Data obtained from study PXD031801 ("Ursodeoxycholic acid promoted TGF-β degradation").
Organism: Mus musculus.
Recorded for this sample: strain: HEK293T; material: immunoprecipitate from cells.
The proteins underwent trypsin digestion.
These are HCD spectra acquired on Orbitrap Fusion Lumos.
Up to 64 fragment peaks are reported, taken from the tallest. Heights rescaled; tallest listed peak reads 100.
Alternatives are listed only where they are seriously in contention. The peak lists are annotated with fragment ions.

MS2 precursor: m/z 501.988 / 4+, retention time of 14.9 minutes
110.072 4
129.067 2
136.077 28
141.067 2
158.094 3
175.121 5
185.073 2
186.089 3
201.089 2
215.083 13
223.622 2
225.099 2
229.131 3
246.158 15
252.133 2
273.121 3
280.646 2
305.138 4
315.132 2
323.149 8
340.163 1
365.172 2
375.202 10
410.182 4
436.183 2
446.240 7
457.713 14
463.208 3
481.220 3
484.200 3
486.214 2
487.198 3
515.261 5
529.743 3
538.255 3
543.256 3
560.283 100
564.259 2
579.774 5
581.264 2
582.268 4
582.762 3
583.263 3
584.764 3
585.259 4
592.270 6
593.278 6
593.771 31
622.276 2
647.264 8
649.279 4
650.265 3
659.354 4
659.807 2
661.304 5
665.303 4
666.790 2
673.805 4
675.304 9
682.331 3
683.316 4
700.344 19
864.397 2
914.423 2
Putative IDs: no confident match
Measured neutral mass: 2003.923 Da